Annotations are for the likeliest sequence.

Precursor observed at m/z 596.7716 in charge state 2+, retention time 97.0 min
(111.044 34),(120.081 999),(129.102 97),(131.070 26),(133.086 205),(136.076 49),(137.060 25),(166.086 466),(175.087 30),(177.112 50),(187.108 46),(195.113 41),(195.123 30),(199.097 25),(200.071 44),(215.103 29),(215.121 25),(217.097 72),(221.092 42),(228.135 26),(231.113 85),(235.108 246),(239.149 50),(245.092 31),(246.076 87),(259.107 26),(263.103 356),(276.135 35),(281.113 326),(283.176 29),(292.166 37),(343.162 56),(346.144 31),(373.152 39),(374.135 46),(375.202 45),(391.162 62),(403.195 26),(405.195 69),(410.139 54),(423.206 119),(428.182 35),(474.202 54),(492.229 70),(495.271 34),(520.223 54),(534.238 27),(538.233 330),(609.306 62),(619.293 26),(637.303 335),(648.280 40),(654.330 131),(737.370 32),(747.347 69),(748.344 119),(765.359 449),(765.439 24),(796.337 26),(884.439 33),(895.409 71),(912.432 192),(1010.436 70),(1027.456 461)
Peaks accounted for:
* 166.086 = y1
* 281.113 = y2
* 428.182 = y3
* 292.166 = b2
* 423.206 = b3
* 538.233 = b4
* 637.303 = b5
* 765.359 = b6
* 912.432 = b7
* 1027.456 = b8
* 263.103 = y2-H2O
* 405.195 = b3-H2O
* 520.223 = b4-H2O
* 619.293 = b5-H2O
* 747.347 = b6-H2O
* 895.409 = b7-NH3
* 1010.436 = b8-NH3
* 609.306 = a5
* 737.370 = a6
* 884.439 = a7
* 187.108 = int DV-CO
* 215.103 = int DV
* 228.135 = int VQ
* 276.135 = int QF
* 343.162 = int DVQ
* 346.144 = int MDV
* 375.202 = int VQF
* 391.162 = int QFD
* 410.139 = int YMD
* 474.202 = int MDVQ
* 120.081 = imm F
* 136.076 = imm Y
Possible sequences:
1. KYMDVQFDF (99%)
Formula: C56H77N11O16S; Calculated monoisotopic mass: 1191.5270 Da; Mass error: +1.3 ppm; Backbone bonds with an ion: 7 of 8; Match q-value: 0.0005; Taxon: Homo sapiens; Observed mass: 1191.529 Da; Stretches of unproven order: K1-Y2

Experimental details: Sample species: Homo sapiens. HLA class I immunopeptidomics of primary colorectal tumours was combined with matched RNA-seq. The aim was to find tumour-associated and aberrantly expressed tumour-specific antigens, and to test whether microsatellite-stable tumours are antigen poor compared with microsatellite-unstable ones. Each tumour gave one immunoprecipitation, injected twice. The samples were not digested with a protease. Data acquired on Orbitrap Ascend.